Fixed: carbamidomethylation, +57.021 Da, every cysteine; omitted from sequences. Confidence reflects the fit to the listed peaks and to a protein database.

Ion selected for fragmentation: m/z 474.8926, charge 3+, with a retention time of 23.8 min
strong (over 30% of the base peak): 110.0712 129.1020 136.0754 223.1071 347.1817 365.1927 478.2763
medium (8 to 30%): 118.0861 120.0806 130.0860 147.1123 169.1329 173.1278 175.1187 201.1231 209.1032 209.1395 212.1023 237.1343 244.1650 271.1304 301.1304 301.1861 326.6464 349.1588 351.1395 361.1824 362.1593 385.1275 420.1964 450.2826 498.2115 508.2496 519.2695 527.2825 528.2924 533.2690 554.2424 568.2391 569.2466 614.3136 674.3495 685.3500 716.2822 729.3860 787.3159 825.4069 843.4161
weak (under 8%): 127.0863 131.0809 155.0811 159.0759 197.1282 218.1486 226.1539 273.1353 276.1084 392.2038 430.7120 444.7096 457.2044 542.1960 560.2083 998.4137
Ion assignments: {"y1": 118.0861, "b3": 385.1275, "b4": 498.2115, "b5": 569.2466, "b6": 716.2822, "b7": 787.3159, "b9": 998.4137, "b10^2+": 568.2391, "int PNH": 349.1588, "int APNH": 420.1964, "imm(H)": 110.0712}
Peptide: SCHLAM(ox)APNHAVV, probable, 90%
Modifications: oxidation on M6 | Molecular formula: C59H95N19O18S2 | Theoretical neutral mass: 1421.6544 Da | Error: +1.1 ppm | Share of listed intensity explained: 24% | Cleavages seen: 8 of 12 | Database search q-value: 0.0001

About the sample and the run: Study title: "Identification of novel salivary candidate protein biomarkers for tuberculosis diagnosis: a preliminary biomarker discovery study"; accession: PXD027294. This one is from Homo sapiens. Salivary proteins methanol/chloroform precipitated, FASP trypsin digestion, C18 desalting; nanoLC C18 (60 min 6-40% acetonitrile gradient) on Q Exactive Orbitrap, top-10 data-dependent acquisition, positive mode. enzyme=trypsin. MS2 spectra: HCD, acquired on Q Exactive.